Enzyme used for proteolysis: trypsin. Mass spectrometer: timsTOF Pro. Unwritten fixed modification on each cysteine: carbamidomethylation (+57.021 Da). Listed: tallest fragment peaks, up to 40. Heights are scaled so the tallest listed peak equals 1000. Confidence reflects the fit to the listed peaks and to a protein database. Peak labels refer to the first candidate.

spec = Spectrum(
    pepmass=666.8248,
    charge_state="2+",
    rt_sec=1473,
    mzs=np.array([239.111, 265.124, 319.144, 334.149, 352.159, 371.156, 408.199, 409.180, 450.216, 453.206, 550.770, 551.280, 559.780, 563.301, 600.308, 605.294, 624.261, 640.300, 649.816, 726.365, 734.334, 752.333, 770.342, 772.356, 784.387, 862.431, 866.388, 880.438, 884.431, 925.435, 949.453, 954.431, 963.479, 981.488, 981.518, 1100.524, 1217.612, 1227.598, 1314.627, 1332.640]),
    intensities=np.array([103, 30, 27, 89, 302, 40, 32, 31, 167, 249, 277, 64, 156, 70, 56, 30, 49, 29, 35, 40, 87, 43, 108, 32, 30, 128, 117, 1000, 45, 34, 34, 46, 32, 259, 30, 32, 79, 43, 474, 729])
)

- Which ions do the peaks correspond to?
  450.22 = y4, 563.30 = y5 +L, 726.37 = y6 +Y, 880.44 = y8 +PG, 981.49 = y9 +T, 559.78 = y10^2 +H, 1217.61 = y11 +V, 352.16 = b3 +DVH, 453.21 = b4 +T, 770.34 = b7 +PGY, 862.43 = y8-18, 963.48 = y9-18, 1100.52 = y10-18, 550.77 = y10-18^2, 600.31 = y11-18^2, 334.15 = b3-18, 752.33 = b7-18, 1332.64 = prec, 239.11 = int HT, 605.29 = int PGYLSS

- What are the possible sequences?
  DVHTPGYLSSEK [99%]

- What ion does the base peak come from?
  m/z 880.438 is y8: the last 8 residues (PGYLSSEK), charge 1+.

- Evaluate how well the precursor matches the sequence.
  The theoretical m/z is 666.8251, which gives an error of -0.5 ppm.

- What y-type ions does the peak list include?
  y4, y5, y6, y8, y9, y10 and y11.

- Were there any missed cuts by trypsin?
  No missed sites.